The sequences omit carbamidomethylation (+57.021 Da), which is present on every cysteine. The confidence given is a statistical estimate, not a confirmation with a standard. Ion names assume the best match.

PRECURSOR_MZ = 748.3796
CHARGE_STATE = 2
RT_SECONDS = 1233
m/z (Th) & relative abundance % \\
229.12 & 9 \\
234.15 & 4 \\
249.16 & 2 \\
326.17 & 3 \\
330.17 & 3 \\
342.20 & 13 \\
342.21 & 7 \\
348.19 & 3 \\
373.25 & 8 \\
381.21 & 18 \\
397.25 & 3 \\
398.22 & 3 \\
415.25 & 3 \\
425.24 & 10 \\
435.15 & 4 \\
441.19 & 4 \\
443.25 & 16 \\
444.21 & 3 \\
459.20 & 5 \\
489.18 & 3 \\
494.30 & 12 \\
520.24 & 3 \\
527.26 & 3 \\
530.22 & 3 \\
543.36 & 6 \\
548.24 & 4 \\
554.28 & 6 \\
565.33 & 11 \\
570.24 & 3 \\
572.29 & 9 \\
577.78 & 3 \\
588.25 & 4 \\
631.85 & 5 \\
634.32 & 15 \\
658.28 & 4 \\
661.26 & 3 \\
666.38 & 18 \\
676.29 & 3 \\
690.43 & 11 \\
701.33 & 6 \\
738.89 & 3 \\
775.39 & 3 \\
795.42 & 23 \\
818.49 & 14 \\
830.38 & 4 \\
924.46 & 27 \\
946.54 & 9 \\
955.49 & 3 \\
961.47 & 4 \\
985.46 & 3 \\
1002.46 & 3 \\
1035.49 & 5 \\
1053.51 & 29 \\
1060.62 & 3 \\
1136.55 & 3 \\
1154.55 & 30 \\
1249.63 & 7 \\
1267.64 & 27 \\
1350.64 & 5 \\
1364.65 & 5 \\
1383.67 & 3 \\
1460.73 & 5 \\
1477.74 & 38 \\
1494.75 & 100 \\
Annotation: 234.15: y2 +SK | 381.21: y3 +F | 494.30: y4 +L | 565.33: y5 +A | 666.38: y6 +T | 795.42: y7 +E | 924.46: y8 +E | 1053.51: y9 +E | 527.26: y9 2+ | 1154.55: y10 +T | 577.78: y10 2+ | 1267.64: y11 +L | 634.32: y11 2+ | 229.12: b2 +ID | 342.20: b3 +L | 443.25: b4 +T | 572.29: b5 +E | 701.33: b6 +E | 830.38: b7 +E | 1002.46: b9 +TA | 1035.49: y9-H2O | 1136.55: y10-H2O | 1249.63: y11-H2O | 1364.65: y12-H2O | 425.24: b4-H2O | 554.28: b5-H2O | 415.25: a4 | 330.17: internal-DLT | 348.19: internal-LFS | 459.20: internal-DLTE | 489.18: internal-TEEE
Shortlist:
#1 IDLTEEETALFSK [99%]
Modified residues: none; Elemental formula: C66H106N14O25; Theoretical neutral mass: 1494.7454 Da; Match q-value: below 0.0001; Protein: Aspartyl/glutamyl-tRNA(Asn/Gln) amidotransferase subunit C (gatC, B2UMP5); Position in protein: 17-29; Taxon: Akkermansia muciniphila; Observed mass: 1494.745 Da; Stretches of unproven order: I1-D2, S12-K13
Probably mixed in: TMSDLQQFAVVVR/2 at m/z 747.39, with 373.25: y3 | 435.15: b4 | 543.36: y5 | 548.24: b5 | 676.29: b6 | 690.43: y6 | 818.49: y7 | 946.54: y8

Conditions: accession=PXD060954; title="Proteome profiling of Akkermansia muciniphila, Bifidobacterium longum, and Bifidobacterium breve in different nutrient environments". Sampled organism(s): Akkermansia muciniphila ATCC BAA-835. Cell pellets lysed in 8 M urea, reduced, FASP alkylation and trypsin digestion, C18 ZipTip desalting; nanoElute C18 (25 cm Aurora) separation on a timsTOF Pro in positive DDA-PASEF mode; spectral counting (NSAF) quantification. The sample: strain: ATCC BAA-835; treatment: monoculture; medium: BHI base medium; material: cell pellet; time: 24 h. Digestion of the proteins employed trypsin. MS instrument: timsTOF Pro.